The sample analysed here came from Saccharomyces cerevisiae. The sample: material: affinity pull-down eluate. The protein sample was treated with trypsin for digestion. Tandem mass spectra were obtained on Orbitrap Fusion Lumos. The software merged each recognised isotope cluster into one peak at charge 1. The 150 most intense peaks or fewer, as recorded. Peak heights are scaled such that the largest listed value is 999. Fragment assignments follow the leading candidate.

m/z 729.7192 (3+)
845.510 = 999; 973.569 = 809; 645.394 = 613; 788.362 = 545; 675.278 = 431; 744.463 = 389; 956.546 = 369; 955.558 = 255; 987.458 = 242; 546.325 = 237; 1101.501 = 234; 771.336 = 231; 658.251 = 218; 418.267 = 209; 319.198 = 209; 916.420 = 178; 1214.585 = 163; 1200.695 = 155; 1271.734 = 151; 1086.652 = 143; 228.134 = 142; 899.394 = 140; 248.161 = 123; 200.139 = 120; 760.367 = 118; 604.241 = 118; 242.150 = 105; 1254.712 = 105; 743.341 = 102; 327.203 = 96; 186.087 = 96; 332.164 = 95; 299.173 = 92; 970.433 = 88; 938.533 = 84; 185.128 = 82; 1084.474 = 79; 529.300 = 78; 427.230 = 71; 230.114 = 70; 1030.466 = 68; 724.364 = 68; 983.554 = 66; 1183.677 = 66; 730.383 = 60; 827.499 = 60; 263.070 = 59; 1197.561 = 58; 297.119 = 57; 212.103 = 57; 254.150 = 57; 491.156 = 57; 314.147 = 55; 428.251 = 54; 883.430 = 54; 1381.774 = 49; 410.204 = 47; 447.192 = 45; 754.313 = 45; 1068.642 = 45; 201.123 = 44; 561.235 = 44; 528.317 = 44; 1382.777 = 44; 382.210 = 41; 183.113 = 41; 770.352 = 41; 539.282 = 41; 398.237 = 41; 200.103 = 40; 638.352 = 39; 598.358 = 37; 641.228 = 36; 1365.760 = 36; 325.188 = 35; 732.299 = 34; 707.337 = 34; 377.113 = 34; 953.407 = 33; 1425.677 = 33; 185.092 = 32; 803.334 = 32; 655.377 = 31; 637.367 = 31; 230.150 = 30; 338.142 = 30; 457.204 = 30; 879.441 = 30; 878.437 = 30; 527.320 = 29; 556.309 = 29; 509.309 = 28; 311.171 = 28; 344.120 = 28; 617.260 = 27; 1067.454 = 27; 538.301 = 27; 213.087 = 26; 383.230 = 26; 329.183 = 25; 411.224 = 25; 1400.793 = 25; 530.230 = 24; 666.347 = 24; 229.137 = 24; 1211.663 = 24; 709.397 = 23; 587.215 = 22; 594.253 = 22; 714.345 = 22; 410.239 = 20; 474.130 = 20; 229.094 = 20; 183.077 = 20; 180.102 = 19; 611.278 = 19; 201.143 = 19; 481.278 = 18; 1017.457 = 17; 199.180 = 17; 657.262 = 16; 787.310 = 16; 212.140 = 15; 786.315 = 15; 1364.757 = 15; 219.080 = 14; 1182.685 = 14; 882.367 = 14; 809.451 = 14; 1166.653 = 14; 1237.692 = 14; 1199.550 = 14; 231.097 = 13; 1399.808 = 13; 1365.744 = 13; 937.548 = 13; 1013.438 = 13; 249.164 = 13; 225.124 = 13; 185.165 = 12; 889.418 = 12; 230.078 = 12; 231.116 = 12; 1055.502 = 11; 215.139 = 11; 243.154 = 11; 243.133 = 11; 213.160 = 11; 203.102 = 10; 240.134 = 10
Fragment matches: y8+ 845.51, y9+ 973.57, y6+ 645.39, b7+ 788.36, b6+ 675.28, y7+ 744.46, y9-NH3+ 956.55, y9-H2O+ 955.56, b9+ 987.46, y5+ 546.33, b10+ 1101.50, b7-NH3+ 771.34, b6-NH3+ 658.25, y4+ 418.27, y3+ 319.20, b8+ 916.42, b11+ 1214.59, y11+ 1200.70, y12+ 1271.73, y10+ 1086.65, int(NI) 228.13, b8-NH3+ 899.39, y2+ 248.16, int(NI-CO) 200.14, a7+ 760.37, int(IQ) 242.15, y12-NH3+ 1254.71, int(VVQ) 327.20, int(AN) 186.09, b3+ 332.16, int(ANI) 299.17, b9-NH3+ 970.43, b2+ 185.13, b10-NH3+ 1084.47, y5-NH3+ 529.30, int(NIQA) 427.23, int(QT) 230.11, b7-CH4SO+ 724.36, y11-NH3+ 1183.68, y8-H2O+ 827.50, int(M[+15.9949]D) 263.07, b11-NH3+ 1197.56, int(QT-H2O) 212.10, int(M[+15.9949]DNN) 491.16, int(QAN) 314.15, int(QTVV) 428.25, y13-H2O+ 1381.77, b4+ 447.19, y10-H2O+ 1068.64, y4-NH3++ 201.12, b5+ 561.24, y5-H2O+ 528.32, y13-H2O+ isotope 1382.78, b7-H2O+ 770.35, int(VQVA) 398.24, int(QA) 200.10, int(M[+15.9949]DN) 377.11, b13-H2O+ 1425.68, y2-H2O+ 230.15, int(DNNI) 457.20, int(QTV-H2O) 311.17, int(DNN) 344.12, int(QTV) 329.18, int(NI) isotope 229.14, int(NN) 229.09, b6-CH4SO+ 611.28, int(NI-CO) isotope 201.14, b6-H2O+ 657.26, y11-H2O+ 1182.69, y2+ isotope 249.16, int(DN) 230.08, int(QT) isotope 231.12, int(IQ) isotope 243.15
ID: ALM[+15.9949]DNNIQANIQTVVQVATK [99%]
Calculated monoisotopic mass: 2186.1365 Da
Mass error: -0.3 ppm
Explained intensity: 81%
Cleavages seen: 17 of 19
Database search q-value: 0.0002
Measured neutral mass: 2186.136 Da
Residues whose order the peaks leave open: A1-L2, T19-K20